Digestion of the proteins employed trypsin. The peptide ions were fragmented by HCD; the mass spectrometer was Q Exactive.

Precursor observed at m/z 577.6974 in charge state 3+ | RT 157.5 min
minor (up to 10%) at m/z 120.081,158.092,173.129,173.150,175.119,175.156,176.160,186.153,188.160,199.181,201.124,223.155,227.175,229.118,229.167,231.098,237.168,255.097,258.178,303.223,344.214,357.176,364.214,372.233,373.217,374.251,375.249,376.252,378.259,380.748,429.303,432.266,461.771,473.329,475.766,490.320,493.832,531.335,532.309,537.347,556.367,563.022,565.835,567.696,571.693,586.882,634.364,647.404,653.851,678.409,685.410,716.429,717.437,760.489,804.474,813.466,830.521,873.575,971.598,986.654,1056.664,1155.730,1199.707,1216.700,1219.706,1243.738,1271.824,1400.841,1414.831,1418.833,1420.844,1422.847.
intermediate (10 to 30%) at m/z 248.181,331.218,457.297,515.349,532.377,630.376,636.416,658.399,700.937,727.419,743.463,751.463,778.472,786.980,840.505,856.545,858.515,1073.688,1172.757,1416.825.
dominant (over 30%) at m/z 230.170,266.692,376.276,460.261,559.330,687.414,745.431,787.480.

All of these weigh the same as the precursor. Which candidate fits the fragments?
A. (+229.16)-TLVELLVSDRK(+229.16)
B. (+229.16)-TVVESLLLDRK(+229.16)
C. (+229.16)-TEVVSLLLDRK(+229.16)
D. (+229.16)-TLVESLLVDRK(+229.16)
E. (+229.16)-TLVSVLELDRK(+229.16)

(C)

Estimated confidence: near certain, 99%
Annotation:
ion	m/z
int. SL-CO	173.129
int. LL-CO	199.181
int. SL	201.124
int. LL	227.175
int. EV	229.118
intact tag	230.170
y2-NH3^2	258.178
y2^2	266.692
a1	303.223
b1	331.218
y4-NH3^2	372.233
y1	376.276
y4^2	380.748
a2	432.266
b2	460.261
y6^2	493.832
y2-NH3	515.349
a3	531.335
y2	532.377
y7^2	537.347
b3	559.330
precursor-H2O^3	571.693
y8^2	586.882
y3-NH3	630.376
y9^2	636.416
y3	647.404
b4	658.399
b10^2	678.409
y10^2	700.937
a5	717.437
b5-H2O	727.419
y4-NH3	743.463
b5	745.431
y4	760.489
a6	830.521
b6-H2O	840.505
y5-NH3	856.545
b6	858.515
y5	873.575
b7	971.598
y6	986.654
y7-NH3	1056.664
y7	1073.688
y8-NH3	1155.730
y8	1172.757
b9	1199.707
y9	1271.824